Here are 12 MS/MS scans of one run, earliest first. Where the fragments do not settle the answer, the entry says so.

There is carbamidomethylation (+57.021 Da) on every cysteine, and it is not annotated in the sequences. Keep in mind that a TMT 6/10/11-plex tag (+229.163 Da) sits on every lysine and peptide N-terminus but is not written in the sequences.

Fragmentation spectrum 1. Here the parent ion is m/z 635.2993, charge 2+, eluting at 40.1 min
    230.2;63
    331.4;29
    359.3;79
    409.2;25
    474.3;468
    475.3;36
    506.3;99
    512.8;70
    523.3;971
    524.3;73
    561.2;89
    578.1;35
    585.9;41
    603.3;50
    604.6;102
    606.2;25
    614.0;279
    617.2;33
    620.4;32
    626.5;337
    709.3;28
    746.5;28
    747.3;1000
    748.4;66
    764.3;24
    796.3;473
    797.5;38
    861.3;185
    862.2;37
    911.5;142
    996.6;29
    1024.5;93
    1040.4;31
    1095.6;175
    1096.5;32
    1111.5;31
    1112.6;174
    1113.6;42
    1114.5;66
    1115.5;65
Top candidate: EDSAN[+0.9840]NYAR
Confidence: fairly high, 95%
Precursor mass error: +0.4 ppm
Explained intensity: 79%
Taxon: Paratrimastix pyriformis
Order not fixed by the main ion series: A4-N5
Matched peaks:
b5	747.3
y4	523.3
y7	796.3
b2	474.3
precursor-H2O 2+	626.5
b6	861.3
b8	1095.6
y8	911.5
y4-NH3	506.3
b7	1024.5
b3	561.2
b1	359.3
y4 iso1	524.3
b5 iso1	748.4
y7 iso1	797.5
b6 iso1	862.2
b2 iso1	475.3
b8 iso1	1096.5
a7	996.6
a1	331.4
y6	709.3
y3	409.2

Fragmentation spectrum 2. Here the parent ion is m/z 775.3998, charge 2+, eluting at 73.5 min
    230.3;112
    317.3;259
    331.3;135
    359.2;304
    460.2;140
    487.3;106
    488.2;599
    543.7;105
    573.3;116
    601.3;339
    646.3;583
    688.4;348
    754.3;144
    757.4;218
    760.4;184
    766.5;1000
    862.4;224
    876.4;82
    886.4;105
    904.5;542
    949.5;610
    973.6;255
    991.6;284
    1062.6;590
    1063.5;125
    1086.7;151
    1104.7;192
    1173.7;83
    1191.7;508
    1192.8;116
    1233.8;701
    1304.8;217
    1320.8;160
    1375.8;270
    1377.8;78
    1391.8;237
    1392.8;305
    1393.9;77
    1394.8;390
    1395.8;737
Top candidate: EQ[+0.9840]LSSESLEAAR
Confidence: high, 99%
Precursor mass error: +1.0 ppm
Explained intensity: 78%
Taxon: Paratrimastix pyriformis
Order not fixed by the main ion series: S5-E6
Matched peaks:
precursor-H2O 2+	766.5
b9	1233.8
y9	949.5
b2	488.2
y10	1062.6
y6	646.3
b6	904.5
y11	1191.7
b4	688.4
b3	601.3
b1	359.2
b7	991.6
b11	1375.8
y3	317.3
b7-H2O	973.6
y8	862.4
b5-H2O or y7-H2O	757.4
b10	1304.8
b8	1104.7
b8-H2O	1086.7
a2	460.2
a1	331.3
y10 iso1	1063.5
a3	573.3
y11 iso1	1192.8
b6-H2O	886.4
y11-H2O	1173.7
a6	876.4

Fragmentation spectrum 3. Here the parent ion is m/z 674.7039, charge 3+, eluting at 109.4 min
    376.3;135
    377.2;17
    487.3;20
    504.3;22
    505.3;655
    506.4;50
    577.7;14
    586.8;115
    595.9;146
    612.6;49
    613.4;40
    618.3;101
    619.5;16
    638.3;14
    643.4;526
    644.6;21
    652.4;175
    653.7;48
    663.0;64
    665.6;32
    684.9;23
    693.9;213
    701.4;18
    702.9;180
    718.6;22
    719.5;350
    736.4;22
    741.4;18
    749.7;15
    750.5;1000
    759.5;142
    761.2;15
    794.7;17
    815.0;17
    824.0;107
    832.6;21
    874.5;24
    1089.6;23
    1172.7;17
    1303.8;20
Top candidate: MN[+0.9840]GNNLSQTITIEK
Confidence: medium, 65%
Lower-ranked matches: MNGNN[+0.9840]LSQTITIEK [very low, 15%]; MNGN[+0.9840]NLSQTITIEK [very low, 15%]
Too few site-determining ions to place the modification firmly.
Taxon: Paratrimastix pyriformis
Matched peaks for the first candidate:
b12-H2O 2+	750.5
y2	505.3
b10-H2O 2+	643.4
y4	719.5
b11-H2O 2+	693.9
b11 2+	702.9
b10 2+	652.4
b9 2+	595.9
b12 2+	759.5
y1	376.3
b9-H2O 2+	586.8
b13 2+	824.0
y3	618.3
y2 iso1	506.4
b6	874.5
b8	1089.6
y11-H2O 2+	736.4
y5	832.6
y2-H2O	487.3
b10	1303.8
y1 iso1	377.2
y3 iso1	619.5

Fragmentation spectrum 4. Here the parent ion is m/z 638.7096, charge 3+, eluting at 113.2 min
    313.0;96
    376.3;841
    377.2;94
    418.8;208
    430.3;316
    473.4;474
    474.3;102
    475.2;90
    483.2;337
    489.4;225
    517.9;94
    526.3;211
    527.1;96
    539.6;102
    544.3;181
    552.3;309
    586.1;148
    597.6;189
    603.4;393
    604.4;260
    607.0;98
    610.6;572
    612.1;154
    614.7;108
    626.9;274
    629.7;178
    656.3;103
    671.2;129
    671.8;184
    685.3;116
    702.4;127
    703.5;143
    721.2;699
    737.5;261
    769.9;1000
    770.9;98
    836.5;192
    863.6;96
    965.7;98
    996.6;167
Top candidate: TVPPIVQ[+0.9840]SCVNLK
Confidence: fairly high, 95%
Precursor mass error: +0.4 ppm
Explained intensity: 47%
Taxon: Paratrimastix pyriformis
Order not fixed by the main ion series: T1-V2, P3-I5
Matched peaks:
b12 2+	769.9
y1	376.3
y3	603.4
b7 2+	483.2
b2	430.3
b5	737.5
y2	489.4
b6 2+	418.8
b6	836.5
y4	702.4
b10 2+	656.3
b9 2+	607.0
b7	965.7
b8 2+	527.1
y1 iso1	377.2
b8-H2O 2+	517.9

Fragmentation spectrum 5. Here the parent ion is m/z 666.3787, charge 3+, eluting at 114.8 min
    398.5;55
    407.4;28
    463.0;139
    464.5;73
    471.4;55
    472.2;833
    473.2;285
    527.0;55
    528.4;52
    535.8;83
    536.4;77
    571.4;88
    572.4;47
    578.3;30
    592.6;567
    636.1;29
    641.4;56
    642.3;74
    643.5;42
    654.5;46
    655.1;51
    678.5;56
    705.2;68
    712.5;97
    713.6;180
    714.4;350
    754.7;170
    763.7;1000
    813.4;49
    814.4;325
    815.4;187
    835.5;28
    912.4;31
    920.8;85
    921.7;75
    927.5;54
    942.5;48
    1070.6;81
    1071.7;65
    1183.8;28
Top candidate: GLAGLATEQIN[+0.9840]GAVPTVR
Confidence: fairly high, 90%
Precursor mass error: -0.7 ppm
Explained intensity: 75%
Taxon: Paratrimastix pyriformis
Order not fixed by the main ion series: G1-A3, G4-L5, N11-G12, P15-R18
Matched peaks:
b14 2+ or y15 2+	763.7
y4	472.2
b10 2+	592.6
y8	814.4
y4 iso1	473.2
y8 iso1	815.4
b13 2+	713.6
b6	712.5
y5	571.4
b9 2+	535.8
b9	1070.6
y6	642.3
y9 2+	464.5
b9 iso1	1071.7
b5	641.4
b12 2+	678.5
b3	471.4
y9	927.5
b7	813.4
b8	942.5
b10	1183.8

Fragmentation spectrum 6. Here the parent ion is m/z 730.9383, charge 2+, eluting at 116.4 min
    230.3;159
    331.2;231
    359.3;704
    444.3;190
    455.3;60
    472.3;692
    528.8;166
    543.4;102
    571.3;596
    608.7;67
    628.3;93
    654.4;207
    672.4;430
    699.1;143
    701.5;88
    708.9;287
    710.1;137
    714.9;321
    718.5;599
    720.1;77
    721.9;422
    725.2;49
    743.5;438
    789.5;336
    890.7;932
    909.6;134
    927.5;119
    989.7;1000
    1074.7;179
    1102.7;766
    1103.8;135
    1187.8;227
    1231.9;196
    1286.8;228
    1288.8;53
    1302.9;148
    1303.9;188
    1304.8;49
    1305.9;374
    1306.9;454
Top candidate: Q[+0.9840]IVTAPSFLVR
Confidence: high, 99%
Precursor mass error: +1.3 ppm
Explained intensity: 75%
Taxon: Paratrimastix pyriformis
Order not fixed by the main ion series: P6-S7
Matched peaks:
y9	989.7
y8	890.7
y10	1102.7
b1	359.3
b2	472.3
y6	718.5
b3	571.3
b5	743.5
b4	672.4
precursor-H2O 2+	721.9
y7	789.5
a1	331.2
b10	1286.8
b9	1187.8
b4-H2O	654.4
a2	444.3
b8	1074.7
y10 iso1	1103.8
b7-H2O	909.6
b7	927.5
a3	543.4
y6-NH3	701.5
b2-NH3	455.3

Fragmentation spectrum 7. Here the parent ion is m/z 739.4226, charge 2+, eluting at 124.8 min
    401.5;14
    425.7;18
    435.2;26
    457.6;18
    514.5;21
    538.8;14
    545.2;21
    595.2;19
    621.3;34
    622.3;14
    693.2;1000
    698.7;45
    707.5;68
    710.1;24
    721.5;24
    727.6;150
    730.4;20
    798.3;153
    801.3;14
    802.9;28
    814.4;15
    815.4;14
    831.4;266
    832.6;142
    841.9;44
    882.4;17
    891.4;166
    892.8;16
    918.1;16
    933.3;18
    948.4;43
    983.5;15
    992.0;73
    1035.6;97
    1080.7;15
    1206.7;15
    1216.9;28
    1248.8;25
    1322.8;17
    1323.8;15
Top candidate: PAFGSAFSLVPR
Confidence: low, 60%
Lower-ranked matches: something unlisted [low, 40%]
Matched peaks:
b3	545.2

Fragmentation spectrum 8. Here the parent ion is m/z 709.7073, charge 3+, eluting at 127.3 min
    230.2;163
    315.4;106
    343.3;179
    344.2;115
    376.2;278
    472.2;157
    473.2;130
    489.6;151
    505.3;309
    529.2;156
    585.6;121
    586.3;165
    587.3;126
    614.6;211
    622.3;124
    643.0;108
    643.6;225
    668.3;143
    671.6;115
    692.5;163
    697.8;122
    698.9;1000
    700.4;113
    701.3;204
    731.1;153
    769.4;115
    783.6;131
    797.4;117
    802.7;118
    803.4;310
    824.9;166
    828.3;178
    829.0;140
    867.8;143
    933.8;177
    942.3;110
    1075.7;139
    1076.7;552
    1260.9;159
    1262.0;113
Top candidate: DDGVNVIN[+0.9840]IGMTYEK
Confidence: low, 40%
Lower-ranked matches: DDGVN[+0.9840]VINIGMTYEK [low, 40%]; something unlisted [very low, 20%]
Too few site-determining ions to place the modification firmly.
Matched peaks for the first candidate:
b13-H2O 2+	803.4
y2	505.3
y1	376.2
b10 2+	614.6
b9 2+	586.3
b7 2+	472.2
b8 2+	529.2
y3	668.3
y4	769.4
b7	942.3

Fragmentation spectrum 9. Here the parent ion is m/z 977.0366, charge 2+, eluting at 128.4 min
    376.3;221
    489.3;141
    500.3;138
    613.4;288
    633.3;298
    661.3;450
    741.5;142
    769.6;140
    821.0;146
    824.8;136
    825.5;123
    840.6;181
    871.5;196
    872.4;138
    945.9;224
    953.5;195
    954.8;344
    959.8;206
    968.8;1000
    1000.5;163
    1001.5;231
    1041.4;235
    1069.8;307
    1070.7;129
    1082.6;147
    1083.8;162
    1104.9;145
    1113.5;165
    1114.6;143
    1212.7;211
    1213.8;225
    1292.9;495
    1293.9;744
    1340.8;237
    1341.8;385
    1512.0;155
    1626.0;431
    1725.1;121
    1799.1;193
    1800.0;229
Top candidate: VN[+0.9840]GCPIELVQPEVLR
Confidence: fairly high, 85%
Lower-ranked matches: something unlisted [very low, 15%]
Precursor mass error: -0.9 ppm
Explained intensity: 35%
Taxon: Paratrimastix pyriformis
Order not fixed by the main ion series: V1-C4, P5-I6, P11-R15
Matched peaks:
y11	1292.9
b4	661.3
a4	633.3
y5	613.4
b10	1340.8
b9	1212.7
b6	871.5
y8	953.5
y7	840.6
b8	1113.5
b7	1000.5
y9	1082.6
b8 iso1	1114.6
y6	741.5
b6 iso1	872.4

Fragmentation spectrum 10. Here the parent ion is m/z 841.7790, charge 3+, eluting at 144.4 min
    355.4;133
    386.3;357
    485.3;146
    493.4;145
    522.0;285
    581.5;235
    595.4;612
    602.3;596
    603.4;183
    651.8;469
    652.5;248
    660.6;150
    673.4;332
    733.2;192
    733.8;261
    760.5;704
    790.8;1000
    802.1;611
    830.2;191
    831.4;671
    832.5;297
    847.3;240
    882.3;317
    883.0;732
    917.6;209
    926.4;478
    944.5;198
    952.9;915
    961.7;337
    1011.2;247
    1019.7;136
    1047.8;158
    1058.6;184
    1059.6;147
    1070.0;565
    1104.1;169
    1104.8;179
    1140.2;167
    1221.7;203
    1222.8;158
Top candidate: EVHNIYGFLYNLASAN[+0.9840]GLAAR
Confidence: fairly high, 90%
Precursor mass error: +1.2 ppm
Explained intensity: 61%
Taxon: Paratrimastix pyriformis
Order not fixed by the main ion series: E1-H3, I5-Y6, F8-L9, N16-G17, A19-R21
Matched peaks:
b11 2+	790.8
y8	760.5
y9	831.4
b3	595.4
y6	602.3
b14 2+	926.4
b9 2+	651.8
b15 2+	961.7
y7	673.4
b13 2+	882.3
y9 iso1	832.5
b7 2+	522.0
b10 2+	733.8
b12 2+	847.3
y12	1221.7
y10	944.5
y11	1058.6
y6 iso1	603.4
b18 2+	1104.1
y12 iso1	1222.8
b17 2+	1047.8
y11 iso1	1059.6
b6 2+	493.4
b4 2+	355.4

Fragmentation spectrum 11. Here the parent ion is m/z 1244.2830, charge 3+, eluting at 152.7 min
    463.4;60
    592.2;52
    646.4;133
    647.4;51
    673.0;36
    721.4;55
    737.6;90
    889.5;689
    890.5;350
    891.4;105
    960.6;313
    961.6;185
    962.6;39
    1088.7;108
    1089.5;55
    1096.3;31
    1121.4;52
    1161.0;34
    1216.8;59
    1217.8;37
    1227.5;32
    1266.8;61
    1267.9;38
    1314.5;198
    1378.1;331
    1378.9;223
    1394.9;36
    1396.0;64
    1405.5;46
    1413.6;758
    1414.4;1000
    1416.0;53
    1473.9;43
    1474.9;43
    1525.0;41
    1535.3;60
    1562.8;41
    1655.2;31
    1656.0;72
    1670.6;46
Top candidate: VGLFPYNFVQEM[+15.9949]NEDEVEQQQAPAEESK at M+1
Confidence: medium, 80%
Lower-ranked matches: something unlisted [very low, 20%]
Matched peaks:
y6	889.5
y6 iso1	890.5
y7	960.6
y7 iso1	961.6
b4	646.4
y8	1088.7
y11 2+	737.6
b9	1266.8
y2	463.4
y9	1216.8
y8 iso1	1089.5
y4	721.4
y3	592.2
b4 iso1	647.4
y11 iso1	1474.9
y11	1473.9
b9 iso1	1267.9
y9 iso1	1217.8
y10 2+	673.0
b10	1394.9

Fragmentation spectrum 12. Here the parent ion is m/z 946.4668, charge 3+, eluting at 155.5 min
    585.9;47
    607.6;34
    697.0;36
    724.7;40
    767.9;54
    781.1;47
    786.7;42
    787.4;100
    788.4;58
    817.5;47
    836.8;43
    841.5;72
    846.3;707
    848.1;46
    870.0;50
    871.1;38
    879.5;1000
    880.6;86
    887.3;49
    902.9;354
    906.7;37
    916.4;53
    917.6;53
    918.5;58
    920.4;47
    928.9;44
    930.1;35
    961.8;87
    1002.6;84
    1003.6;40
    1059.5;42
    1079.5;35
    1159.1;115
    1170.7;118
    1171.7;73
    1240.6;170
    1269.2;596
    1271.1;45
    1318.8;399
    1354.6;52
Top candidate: GCIVEVDPAPYAAWYEQHYGVAL
Confidence: fairly high, 90%
Precursor mass error: +1.8 ppm
Explained intensity: 15%
Taxon: Paratrimastix pyriformis
Peptide ends: one end was not made by the enzyme
Order not fixed by the main ion series: G1-V6, P10-W14, Q17-L23
Matched peaks:
b9	1170.7
y7	787.4
b15 2+	961.8
b7	1002.6
b9 iso1	1171.7
y16 2+	918.5
y8	916.4
y15 2+	870.0
b6	887.3
b7 iso1	1003.6
y9	1079.5

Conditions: Derived from Paratrimastix pyriformis. Experimental condition: material: cells; tmt channels: differential centrifugation subcellular fractions (LOPIT). The proteins had been digested by trypsin. Acquired on Orbitrap Fusion with CID. Fragment masses are of low resolution, good to about 0.5 m/z.